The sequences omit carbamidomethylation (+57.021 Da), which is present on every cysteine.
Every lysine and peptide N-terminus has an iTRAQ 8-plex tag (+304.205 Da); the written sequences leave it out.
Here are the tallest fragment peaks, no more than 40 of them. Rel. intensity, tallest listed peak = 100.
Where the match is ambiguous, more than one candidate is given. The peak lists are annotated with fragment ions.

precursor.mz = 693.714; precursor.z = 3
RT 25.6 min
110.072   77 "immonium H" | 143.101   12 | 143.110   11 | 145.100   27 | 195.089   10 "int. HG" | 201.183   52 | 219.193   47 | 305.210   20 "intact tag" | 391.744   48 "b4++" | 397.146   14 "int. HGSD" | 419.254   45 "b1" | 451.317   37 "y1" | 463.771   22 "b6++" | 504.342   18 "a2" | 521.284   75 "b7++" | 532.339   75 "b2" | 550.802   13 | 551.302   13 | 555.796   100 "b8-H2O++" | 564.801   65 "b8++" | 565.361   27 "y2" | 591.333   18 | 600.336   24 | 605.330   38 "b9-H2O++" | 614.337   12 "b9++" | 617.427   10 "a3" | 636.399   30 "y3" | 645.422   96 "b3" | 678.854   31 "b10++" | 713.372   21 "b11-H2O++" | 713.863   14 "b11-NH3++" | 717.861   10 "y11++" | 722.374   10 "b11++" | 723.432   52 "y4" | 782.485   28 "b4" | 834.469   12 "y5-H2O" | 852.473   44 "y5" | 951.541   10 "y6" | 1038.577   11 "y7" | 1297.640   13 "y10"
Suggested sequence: NIIHGSDSVESANK (99%)
Modifications: only the fixed ones
Theoretical neutral mass: 2078.1218 Da
Share of listed intensity explained: 83%
Backbone bonds with an ion: 12 of 13
Precursor neutral mass: 2078.120 Da
Residues whose order the peaks leave open: G5-S6

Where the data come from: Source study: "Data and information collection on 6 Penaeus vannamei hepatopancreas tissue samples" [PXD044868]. Sample from Penaeus vannamei. Experimental condition: material: hepatopancreas; treatment: white spot syndrome virus infection; time: 12 h post infection. The protease here was trypsin. The data come from Q Exactive HF.